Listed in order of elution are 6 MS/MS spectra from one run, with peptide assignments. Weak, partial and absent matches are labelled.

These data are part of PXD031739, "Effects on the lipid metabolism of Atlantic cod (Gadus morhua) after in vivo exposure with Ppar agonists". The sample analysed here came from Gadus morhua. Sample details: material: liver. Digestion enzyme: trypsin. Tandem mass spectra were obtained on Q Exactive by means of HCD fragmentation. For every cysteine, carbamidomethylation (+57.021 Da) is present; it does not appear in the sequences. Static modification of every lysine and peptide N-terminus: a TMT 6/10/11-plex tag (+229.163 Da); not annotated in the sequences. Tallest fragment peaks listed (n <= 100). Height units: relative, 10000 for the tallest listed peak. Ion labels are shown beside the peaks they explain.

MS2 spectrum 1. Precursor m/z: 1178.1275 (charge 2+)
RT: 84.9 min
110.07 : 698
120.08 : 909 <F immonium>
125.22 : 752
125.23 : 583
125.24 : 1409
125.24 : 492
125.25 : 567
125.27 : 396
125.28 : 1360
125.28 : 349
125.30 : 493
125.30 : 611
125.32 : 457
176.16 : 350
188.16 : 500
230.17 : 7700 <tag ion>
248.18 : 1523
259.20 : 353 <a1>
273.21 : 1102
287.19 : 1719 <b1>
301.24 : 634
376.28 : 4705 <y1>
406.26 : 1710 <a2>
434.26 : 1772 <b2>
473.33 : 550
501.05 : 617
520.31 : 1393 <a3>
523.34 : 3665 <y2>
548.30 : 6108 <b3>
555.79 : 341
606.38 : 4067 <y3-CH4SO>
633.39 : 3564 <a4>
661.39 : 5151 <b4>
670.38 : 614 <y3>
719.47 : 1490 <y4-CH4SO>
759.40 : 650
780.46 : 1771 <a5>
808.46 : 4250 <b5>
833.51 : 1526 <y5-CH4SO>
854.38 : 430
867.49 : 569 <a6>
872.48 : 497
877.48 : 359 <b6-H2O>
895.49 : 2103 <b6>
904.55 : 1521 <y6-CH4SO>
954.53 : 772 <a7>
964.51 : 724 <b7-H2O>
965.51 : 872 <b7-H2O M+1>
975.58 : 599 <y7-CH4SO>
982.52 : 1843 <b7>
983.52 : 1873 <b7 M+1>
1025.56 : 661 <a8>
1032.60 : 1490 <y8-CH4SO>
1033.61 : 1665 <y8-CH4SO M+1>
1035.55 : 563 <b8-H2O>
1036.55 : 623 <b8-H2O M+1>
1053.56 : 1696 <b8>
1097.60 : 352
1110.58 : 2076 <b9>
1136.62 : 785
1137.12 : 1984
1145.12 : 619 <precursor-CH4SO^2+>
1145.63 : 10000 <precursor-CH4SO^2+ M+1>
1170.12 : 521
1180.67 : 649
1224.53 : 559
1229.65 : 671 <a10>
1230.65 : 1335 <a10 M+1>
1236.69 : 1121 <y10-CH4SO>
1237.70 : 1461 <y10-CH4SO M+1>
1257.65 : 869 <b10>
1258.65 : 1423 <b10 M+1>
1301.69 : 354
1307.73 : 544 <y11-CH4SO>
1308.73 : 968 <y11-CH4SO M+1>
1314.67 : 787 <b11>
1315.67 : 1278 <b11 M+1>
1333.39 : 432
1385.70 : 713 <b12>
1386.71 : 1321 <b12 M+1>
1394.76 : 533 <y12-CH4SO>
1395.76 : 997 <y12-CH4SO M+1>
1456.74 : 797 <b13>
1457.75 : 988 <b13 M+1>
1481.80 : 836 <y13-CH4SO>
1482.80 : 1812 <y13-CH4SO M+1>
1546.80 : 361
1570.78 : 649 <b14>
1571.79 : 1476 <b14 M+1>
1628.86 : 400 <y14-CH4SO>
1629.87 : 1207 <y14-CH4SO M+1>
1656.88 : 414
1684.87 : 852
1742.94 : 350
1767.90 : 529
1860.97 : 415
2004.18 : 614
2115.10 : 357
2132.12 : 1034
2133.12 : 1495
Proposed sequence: GFNLFSSAGFGAANLM[+15.9949]FK with an M+2 precursor [70%] / GFNLFSSAGFGAAN[+0.9840]LM[+15.9949]FK with an M+1 precursor [25%]
The extra dalton could be deamidation or an isotope peak.

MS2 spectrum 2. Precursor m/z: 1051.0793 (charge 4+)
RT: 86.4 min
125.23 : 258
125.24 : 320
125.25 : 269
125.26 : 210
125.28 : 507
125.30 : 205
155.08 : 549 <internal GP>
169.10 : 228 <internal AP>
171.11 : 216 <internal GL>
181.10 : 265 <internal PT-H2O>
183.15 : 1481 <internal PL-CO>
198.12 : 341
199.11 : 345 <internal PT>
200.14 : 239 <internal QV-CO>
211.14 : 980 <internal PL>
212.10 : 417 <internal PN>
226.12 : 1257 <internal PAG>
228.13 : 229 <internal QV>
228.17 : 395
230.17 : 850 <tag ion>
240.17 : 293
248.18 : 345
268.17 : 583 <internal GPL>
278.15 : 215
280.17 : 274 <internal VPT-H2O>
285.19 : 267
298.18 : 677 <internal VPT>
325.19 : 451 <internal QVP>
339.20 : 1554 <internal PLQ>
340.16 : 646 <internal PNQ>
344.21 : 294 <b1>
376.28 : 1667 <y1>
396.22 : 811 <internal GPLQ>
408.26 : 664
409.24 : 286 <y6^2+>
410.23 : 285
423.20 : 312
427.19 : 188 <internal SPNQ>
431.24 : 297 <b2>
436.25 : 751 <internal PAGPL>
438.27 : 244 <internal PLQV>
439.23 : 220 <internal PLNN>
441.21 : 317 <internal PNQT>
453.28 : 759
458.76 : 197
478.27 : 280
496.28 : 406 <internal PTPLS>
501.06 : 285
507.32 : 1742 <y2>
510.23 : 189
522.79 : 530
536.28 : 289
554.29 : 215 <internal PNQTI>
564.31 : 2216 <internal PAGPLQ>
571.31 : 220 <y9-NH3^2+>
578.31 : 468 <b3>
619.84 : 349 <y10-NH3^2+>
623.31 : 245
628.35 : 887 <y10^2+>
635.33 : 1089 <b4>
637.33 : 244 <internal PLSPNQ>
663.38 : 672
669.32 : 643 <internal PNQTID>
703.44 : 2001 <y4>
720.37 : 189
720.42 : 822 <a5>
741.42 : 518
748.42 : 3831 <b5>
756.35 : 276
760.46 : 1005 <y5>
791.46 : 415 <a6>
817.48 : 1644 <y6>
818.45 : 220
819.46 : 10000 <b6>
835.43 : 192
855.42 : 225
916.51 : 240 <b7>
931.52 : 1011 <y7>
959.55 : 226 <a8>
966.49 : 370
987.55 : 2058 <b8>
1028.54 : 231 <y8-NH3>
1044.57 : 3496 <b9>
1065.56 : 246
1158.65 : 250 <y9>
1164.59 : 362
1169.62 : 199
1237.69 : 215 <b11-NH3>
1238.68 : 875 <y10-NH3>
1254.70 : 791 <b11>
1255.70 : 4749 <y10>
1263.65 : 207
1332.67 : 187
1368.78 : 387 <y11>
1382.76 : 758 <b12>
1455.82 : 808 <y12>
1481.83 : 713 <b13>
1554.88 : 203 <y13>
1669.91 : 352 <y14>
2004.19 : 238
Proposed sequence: NSFGLAPAGPLQVPTPLSPNQTIDVSLPLNNGGPVMK with an M+2 precursor [85%] / NSFGLAPAGPLQVPTPLSPN[+0.9840]QTIDVSLPLNNGGPVMK with an M+1 precursor [10%]
The extra dalton could be deamidation or an isotope peak.
Share of listed intensity explained: 84%

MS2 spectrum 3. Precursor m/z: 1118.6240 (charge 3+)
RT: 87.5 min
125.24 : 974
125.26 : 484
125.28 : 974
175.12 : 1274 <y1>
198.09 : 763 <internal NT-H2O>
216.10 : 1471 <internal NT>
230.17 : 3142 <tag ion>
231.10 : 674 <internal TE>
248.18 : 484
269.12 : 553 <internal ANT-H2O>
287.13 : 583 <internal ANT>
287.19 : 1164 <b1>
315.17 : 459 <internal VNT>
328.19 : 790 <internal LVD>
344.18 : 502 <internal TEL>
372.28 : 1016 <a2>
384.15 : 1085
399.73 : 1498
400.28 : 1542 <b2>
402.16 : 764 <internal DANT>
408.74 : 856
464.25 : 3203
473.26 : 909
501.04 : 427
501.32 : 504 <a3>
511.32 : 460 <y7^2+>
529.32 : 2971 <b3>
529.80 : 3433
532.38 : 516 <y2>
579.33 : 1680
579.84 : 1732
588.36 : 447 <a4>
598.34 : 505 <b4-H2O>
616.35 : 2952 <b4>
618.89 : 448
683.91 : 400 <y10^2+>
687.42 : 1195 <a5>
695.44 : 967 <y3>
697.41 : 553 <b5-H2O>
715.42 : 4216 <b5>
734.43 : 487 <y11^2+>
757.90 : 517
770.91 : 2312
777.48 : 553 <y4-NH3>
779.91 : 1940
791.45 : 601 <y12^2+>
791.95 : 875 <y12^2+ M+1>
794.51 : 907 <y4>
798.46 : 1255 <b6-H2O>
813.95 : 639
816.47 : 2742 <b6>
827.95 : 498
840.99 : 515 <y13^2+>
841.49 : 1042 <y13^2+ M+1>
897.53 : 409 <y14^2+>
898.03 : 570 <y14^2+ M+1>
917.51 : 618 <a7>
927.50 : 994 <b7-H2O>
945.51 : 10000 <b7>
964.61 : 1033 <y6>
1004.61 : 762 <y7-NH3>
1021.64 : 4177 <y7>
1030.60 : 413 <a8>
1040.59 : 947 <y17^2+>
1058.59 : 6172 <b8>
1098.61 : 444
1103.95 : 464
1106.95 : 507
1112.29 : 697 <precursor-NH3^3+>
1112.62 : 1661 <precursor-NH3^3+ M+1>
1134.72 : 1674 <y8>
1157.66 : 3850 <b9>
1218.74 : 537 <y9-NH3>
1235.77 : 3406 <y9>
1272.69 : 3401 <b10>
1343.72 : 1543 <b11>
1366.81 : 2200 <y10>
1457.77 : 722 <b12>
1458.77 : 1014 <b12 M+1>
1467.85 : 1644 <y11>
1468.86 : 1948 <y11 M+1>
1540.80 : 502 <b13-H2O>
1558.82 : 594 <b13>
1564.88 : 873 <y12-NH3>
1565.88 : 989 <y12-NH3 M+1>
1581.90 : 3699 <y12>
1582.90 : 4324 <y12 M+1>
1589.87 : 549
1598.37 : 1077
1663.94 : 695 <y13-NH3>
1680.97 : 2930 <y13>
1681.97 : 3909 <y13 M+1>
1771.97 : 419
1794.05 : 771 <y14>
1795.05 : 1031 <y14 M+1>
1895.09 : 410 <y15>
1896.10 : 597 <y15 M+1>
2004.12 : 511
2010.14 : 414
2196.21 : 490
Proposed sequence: GIESVTELVDANTIVNTMTLGGIVYKR with an M+2 precursor [99%]
Share of listed intensity explained: 79%
Protein: Fatty acid-binding protein, liver (fabp1, A0A8C4Z617)
Residues: 96-122

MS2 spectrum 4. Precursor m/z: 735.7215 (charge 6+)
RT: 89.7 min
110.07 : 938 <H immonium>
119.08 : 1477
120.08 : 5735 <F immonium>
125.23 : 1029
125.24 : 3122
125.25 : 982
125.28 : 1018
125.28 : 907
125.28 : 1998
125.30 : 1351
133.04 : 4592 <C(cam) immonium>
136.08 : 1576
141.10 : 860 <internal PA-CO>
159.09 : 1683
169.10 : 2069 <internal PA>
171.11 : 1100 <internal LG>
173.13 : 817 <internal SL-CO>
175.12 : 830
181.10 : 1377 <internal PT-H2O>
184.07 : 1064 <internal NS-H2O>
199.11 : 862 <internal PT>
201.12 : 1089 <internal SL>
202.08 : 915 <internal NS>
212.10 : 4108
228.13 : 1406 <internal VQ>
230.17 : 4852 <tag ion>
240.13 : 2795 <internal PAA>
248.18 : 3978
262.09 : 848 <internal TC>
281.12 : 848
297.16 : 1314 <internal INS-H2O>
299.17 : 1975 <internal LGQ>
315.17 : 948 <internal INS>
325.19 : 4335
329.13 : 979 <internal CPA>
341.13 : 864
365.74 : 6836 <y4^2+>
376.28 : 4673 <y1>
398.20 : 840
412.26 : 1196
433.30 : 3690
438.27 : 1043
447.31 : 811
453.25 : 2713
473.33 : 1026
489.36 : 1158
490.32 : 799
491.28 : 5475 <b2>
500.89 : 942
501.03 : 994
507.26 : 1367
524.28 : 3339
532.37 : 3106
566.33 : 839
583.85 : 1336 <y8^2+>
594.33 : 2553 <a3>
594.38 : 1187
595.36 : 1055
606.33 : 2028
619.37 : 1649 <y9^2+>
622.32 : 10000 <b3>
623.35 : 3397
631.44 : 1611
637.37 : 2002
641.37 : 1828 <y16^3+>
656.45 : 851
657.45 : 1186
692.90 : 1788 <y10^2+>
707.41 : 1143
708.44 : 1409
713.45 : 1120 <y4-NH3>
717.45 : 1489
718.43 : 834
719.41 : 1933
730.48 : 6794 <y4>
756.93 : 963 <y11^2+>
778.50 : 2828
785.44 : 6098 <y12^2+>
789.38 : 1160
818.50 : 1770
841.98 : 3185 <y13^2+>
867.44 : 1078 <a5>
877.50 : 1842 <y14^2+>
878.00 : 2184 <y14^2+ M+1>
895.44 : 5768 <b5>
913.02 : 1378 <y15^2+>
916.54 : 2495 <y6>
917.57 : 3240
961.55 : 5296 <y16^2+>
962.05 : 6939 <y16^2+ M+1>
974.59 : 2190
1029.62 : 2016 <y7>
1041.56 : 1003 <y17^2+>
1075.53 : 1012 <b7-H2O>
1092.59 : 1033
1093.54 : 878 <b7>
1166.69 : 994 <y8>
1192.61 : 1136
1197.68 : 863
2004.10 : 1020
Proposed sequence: FNMICPTFVQTDIINSLTCPAALGQFAHLADPTRK with an M+3 precursor [90%] / FNMICPTFVQTDIIN[+0.9840]SLTCPAALGQFAHLADPTRK with an M+2 precursor [5%]
The extra dalton could be deamidation or an isotope peak.
Share of listed intensity explained: 58%
Protein: 15-hydroxyprostaglandin dehydrogenase [NAD(+)] (zgc:56585, A0A8C5BE38)
Residues: 260-294

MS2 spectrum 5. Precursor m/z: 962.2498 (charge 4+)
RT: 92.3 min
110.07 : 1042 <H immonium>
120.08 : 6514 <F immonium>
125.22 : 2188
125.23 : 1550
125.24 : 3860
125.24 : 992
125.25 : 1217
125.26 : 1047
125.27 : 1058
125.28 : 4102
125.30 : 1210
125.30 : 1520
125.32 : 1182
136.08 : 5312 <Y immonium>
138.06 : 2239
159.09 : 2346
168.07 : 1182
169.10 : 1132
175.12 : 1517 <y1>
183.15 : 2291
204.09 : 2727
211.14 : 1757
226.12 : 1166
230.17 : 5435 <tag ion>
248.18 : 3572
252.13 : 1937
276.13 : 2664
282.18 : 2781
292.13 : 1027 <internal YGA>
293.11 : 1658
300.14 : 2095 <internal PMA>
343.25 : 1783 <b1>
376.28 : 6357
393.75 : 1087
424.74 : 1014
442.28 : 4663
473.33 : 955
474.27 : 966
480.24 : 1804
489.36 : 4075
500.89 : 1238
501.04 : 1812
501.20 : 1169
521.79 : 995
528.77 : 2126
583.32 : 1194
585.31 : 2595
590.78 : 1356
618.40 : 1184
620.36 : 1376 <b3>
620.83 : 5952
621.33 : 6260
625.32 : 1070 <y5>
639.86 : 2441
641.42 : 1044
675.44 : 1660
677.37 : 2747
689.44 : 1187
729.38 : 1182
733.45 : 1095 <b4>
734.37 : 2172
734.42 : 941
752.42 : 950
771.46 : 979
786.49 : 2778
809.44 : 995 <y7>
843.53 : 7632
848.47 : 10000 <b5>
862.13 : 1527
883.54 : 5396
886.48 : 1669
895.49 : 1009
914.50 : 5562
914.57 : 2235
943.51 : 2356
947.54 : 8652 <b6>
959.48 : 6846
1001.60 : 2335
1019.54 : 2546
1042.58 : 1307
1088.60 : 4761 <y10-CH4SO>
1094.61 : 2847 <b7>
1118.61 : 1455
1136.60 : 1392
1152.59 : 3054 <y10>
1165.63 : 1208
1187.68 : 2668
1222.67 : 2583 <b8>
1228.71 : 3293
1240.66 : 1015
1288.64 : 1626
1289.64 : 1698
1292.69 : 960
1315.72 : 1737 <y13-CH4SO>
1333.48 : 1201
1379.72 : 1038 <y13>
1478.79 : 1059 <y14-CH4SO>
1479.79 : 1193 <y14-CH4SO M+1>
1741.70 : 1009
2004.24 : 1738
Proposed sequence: LYNLDVFQYELFNPMALYGAVPVM[+15.9949]LAHNAQR with an M+3 precursor [85%]
Share of listed intensity explained: 28%

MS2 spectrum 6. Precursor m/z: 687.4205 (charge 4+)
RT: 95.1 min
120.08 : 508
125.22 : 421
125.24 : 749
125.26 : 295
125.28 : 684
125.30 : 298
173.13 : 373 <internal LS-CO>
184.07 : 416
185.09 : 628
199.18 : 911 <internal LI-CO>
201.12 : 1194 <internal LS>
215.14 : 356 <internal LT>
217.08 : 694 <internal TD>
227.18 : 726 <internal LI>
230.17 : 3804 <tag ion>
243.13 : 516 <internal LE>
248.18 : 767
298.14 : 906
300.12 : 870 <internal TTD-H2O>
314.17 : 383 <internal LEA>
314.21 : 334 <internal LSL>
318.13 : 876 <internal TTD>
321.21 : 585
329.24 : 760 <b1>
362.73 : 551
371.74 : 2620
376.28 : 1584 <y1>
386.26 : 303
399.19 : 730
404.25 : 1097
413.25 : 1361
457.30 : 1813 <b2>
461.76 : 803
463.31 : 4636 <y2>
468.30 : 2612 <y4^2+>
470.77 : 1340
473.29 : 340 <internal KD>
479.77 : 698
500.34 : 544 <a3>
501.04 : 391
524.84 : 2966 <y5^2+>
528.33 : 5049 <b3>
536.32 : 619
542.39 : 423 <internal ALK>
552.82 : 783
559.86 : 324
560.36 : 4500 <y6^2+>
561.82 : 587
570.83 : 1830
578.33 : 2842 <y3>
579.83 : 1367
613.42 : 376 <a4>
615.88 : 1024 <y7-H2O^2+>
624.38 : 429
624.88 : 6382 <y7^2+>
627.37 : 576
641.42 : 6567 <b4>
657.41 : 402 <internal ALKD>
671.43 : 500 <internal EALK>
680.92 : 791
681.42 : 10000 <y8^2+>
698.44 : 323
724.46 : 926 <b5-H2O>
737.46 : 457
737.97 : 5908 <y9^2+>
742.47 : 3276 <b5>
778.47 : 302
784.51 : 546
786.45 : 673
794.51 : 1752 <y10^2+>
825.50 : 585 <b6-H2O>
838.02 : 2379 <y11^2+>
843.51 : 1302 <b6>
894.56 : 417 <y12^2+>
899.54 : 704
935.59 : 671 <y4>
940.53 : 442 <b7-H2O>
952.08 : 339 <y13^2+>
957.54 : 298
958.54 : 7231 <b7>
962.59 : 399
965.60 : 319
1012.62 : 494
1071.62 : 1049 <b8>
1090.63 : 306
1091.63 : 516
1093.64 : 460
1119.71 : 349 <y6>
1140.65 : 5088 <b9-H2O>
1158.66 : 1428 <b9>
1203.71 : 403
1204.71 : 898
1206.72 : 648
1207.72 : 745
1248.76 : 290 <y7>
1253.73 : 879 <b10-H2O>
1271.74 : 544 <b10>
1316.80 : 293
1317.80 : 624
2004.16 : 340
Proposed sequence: VQALTTDLSLILEALKDSK with an M+1 precursor [99%]
Share of listed intensity explained: 75%
Protein: HTH La-type RNA-binding domain-containing protein (larp1, A0A8C5BQG4)
Residues: 434-452